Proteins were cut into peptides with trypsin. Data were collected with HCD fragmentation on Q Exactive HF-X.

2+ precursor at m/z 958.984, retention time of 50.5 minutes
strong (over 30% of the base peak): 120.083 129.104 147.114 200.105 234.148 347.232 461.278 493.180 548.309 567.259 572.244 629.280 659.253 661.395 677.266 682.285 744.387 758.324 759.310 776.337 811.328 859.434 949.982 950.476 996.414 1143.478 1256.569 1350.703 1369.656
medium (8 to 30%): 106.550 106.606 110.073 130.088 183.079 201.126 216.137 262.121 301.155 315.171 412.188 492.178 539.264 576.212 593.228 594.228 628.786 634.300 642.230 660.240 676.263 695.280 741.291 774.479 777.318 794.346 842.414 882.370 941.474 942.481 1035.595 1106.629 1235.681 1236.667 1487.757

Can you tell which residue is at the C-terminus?
That is lysine (K).

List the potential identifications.
* AQTEHDEANFILSNISK - 0.99

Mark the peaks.
- 147.114: y1
- 234.148: y2
- 347.232: y3
- 461.278: y4
- 548.309: y5
- 661.395: y6
- 774.479: y7
- 1035.595: y9
- 1106.629: y10
- 1235.681: y11
- 1350.703: y12
- 1487.757: y13
- 744.387: y13++
- 859.434: y15++
- 200.105: b2
- 301.155: b3
- 567.259: b5
- 682.285: b6
- 811.328: b7
- 882.370: b8
- 996.414: b9
- 1143.478: b10
- 572.244: b10++
- 1256.569: b11
- 628.786: b11++
- 1369.656: b12
- 842.414: b15++
- 129.104: y1-H2O
- 130.088: y1-NH3
- 216.137: y2-H2O
- 183.079: b2-NH3
- 412.188: b4-H2O
- 539.264: a5
- 949.982: precursor-H2O++
- 950.476: precursor-NH3++
- 201.126: int LS
- 262.121: int NF
- 315.171: int LSN
- 110.073: imm(H)
- 120.083: imm(F)

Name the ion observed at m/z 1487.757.
m/z 1487.757 = y13; the last 13 residues (HDEANFILSNISK), charge 1+.

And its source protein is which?
ATP-dependent DNA helicase (pcrA, A0AB35FZY1, Leuconostoc gelidum), residues 325 to 341.

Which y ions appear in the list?
y1, y2, y3, y4, y5, y6, y7, y9, y10, y11, y12, y13 and y15.